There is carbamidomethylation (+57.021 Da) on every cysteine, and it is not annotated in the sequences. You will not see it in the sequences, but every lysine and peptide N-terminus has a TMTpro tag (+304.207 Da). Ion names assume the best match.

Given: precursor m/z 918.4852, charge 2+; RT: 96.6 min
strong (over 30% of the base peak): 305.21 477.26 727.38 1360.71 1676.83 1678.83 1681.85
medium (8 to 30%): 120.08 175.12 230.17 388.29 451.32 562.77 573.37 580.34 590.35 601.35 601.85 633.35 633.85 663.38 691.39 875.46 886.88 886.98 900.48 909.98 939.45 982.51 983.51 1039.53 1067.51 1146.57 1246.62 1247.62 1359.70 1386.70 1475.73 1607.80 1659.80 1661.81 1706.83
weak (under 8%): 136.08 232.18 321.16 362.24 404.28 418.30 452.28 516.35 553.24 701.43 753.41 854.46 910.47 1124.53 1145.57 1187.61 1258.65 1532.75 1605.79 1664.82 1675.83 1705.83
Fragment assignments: y_1+ +R = 175.12, y_8+ = 982.51, y_9+ +Y = 1145.57, y_10+ +T = 1246.62, y_11+ +I = 1359.70, b_1+ +G = 362.24, b_2+ +D = 477.26, b_3+ +I = 590.35, b_4+ +T = 691.39, b_5+ +Y = 854.46, b_7+ +GQ = 1039.53, y_2-NH3+ = 321.16, immonium F = 120.08, immonium Y = 136.08, whole tag = 305.21
What it could be:
  GDITYGQFAQLYR [0.99]
Mods: only the fixed ones; Chemical formula: C78[13C]7H127N19[15N]2O24; Calculated monoisotopic mass: 1834.9538 Da; Precursor mass error: +1.1 ppm; Backbone bonds with an ion: 7 of 12; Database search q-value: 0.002; Source protein: 1-phosphatidylinositol 4,5-bisphosphate phosphodiesterase gamma-1 (PLCG1, P19174); Protein positions: 206-218; Taxon: Homo sapiens; Precursor neutral mass: 1834.956 Da; Peptide ends: one end was not made by the enzyme; Order not fixed by the main ion series: G6-Q7, F8-Y12

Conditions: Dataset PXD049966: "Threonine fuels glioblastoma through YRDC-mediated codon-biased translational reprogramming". Species sampled: Homo sapiens. Recorded for this sample: strain: GSC456; material: glioblastoma stem cells; health: glioblastoma; fraction: 04. Cleaved with trypsin. Setup: Orbitrap Fusion Lumos, HCD.